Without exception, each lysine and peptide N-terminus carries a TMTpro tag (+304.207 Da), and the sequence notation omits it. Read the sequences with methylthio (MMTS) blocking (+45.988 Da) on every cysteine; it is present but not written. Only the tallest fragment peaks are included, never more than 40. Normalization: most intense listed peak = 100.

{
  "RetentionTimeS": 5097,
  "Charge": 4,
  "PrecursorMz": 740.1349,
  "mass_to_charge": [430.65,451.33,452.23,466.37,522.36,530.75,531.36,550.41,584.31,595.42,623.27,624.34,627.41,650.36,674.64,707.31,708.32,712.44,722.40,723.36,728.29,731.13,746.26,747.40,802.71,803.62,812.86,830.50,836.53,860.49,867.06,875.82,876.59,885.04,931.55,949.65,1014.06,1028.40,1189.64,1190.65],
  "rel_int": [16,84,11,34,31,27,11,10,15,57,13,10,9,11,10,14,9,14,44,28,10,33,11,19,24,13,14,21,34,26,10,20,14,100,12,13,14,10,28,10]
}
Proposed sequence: SELLLAEEPGFLEGEDGEDTAK
Conf.: secure
Next best: -
Modifications: only the fixed ones; Calculated mass: 2956.5050 Da; Share of listed intensity explained: 58%; Bonds covered: 11 of 21; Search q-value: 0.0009; Source protein: WD repeat-containing protein 46 (WDR46, O15213); Location: 149-170; Taxon: Homo sapiens; Precursor neutral mass: 2956.510 Da; Order taken from the database: S1-L4, G10-L12, G14-D19
Peak identities: 451.33 y1 +K, 522.36 y2 +A, 623.27 y3 +T, 836.53 y13++, 885.04 y14++ +P, 949.65 y15++ +E, 1014.06 y16++ +E, 747.40 b4, 860.49 b5 +L, 931.55 b6 +A, 466.37 b6++, 1189.64 b8 +EE, 595.42 b8++, 802.71 b12++, 867.06 b13++ +E, 452.23 y1 M+1, 1190.65 b8 M+1

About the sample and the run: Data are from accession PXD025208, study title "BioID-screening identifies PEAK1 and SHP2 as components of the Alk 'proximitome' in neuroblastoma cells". This one is from Homo sapiens. Conditions of this sample: strain: neuroblastoma cell line expressing inducible ALK-BirA*; material: cells; extract: streptavidin pull-down of biotinylated proteins. The proteins were cleaved with trypsin. For these measurements the instrument was Orbitrap Fusion Lumos and fragmentation was done by CID. Fragment masses are of low resolution, good to about 0.5 m/z.